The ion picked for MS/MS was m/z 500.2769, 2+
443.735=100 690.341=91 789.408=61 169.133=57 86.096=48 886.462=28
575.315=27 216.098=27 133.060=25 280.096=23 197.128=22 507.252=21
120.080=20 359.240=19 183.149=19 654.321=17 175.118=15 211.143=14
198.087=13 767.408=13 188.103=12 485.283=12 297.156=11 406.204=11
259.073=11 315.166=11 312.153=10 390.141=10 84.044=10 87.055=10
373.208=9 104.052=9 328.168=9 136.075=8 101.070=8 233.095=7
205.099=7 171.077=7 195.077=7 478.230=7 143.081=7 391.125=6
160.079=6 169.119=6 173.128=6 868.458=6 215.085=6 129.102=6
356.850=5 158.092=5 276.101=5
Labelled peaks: 175.118 -> y1, 359.240 -> y3, 575.315 -> y5, 690.341 -> y6, 789.408 -> y7, 886.462 -> y8, 443.735 -> y8²⁺, 211.143 -> b2, 158.092 -> y1-NH3, 868.458 -> y8-H2O, 183.149 -> a2, 169.133 -> PV-CO internal, 197.128 -> PV internal, 312.153 -> PVD internal, 86.096 -> imm. L/I
Candidate sequences:
1) LPVDTDLAR, very high
Share of listed intensity explained: 57%
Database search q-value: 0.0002

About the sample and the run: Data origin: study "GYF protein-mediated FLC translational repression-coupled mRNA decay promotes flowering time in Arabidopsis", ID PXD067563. Derived from Arabidopsis thaliana. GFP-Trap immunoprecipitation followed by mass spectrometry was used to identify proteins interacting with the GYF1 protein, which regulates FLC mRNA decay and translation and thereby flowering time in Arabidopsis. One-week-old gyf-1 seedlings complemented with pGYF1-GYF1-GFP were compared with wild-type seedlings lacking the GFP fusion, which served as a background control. Digestion was done with trypsin. Mass spectrometer: Orbitrap Eclipse. Fragmentation method: HCD.